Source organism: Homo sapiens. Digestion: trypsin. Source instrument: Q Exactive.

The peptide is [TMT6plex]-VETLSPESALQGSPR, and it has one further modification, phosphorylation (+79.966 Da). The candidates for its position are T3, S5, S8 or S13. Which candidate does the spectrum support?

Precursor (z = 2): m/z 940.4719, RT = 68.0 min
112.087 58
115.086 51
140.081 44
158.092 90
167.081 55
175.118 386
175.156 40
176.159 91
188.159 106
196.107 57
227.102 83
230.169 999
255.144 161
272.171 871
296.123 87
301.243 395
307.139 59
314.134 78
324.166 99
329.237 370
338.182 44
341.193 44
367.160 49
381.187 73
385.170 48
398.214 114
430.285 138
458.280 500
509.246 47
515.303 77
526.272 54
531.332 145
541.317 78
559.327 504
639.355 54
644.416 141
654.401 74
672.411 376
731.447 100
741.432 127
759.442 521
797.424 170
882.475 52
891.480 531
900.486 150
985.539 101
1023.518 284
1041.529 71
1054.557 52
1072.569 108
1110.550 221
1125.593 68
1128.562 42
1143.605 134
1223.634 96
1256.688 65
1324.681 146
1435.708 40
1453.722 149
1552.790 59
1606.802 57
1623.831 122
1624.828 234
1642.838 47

It sits on S13: [TMT6plex]-VETLSPESALQGS[Phospho]PR. It is S13, and not S8, that fits b8 at 1072.569, b9 at 1143.605 and b10 at 1256.688. The observation of b5 at 759.442, b8 at 1072.569 and b9 at 1143.605 is consistent with S13 and inconsistent with S5. Supporting ion data: b3 at 559.327, b4 at 672.411 and b5 at 759.442. Fit: S13, not T3.

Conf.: almost certain, 99%
Explained peaks:
y1 175.118
y2 272.171
b1 329.237
b2 458.280
b3 559.327
b4 672.411
b5 759.442
b7 985.539
b8 1072.569
b9 1143.605
b10 1256.688
y1-NH3 158.092
y2-NH3 255.144
y3-H3PO4 341.193
y4-H3PO4 398.214
y5-H3PO4 526.272
y6-H3PO4 639.355
y8-H3PO4 797.424
y10-H3PO4 1023.518
y11-H3PO4 1110.550
y12-H3PO4 1223.634
y13-H3PO4 1324.681
y14-H3PO4 1453.722
b3-H2O 541.317
b4-H2O 654.401
b5-H2O 741.432
b8-H2O 1054.557
b9-H2O 1125.593
a1 301.243
a2 430.285
a3 531.332
a4 644.416
a5 731.447
precursor-H3PO4^2 891.480
internal-PE 227.102
internal-SPE-H2O 296.123
internal-SPE 314.134
internal-PESA 385.170
immonium R-NH3 112.087
tag ion 230.169